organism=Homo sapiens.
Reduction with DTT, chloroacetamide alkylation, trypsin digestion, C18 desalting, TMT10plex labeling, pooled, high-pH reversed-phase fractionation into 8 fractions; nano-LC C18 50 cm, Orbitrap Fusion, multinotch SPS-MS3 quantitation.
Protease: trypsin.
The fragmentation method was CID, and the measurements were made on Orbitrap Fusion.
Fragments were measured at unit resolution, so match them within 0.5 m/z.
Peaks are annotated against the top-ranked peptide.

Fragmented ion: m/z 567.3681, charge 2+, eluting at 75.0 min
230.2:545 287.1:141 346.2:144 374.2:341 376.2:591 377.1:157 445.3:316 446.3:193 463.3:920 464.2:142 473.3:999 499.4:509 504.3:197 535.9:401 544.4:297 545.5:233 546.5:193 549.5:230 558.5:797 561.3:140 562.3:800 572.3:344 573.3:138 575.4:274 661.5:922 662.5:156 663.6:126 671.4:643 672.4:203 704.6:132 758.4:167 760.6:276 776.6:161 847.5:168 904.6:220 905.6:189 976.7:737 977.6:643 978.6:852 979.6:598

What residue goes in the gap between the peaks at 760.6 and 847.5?
The peaks are 86.9 apart, matching serine (S) with residue mass 87.0.

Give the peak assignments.
376.2 → y1
463.3 → y2
760.6 → y5
847.5 → y6
287.1 → b1
374.2 → b2
671.4 → b5
758.4 → b6
346.2 → a2
558.5 → precursor-18^2
377.1 → y1 13C
464.2 → y2 13C
672.4 → b5 13C

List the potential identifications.
(+229.16)-GSLAISK(+229.16)
Probability: 90%
Close rivals: none in contention

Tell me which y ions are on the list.
y1, y2, y5 and y6.

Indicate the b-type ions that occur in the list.
b1, b2, b5 and b6.

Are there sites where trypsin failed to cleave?
Missed sites: 0.

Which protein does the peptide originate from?
Isoform 2 of Tetratricopeptide repeat protein 16 (TTC16, Q8NEE8-2), residues 210 to 216.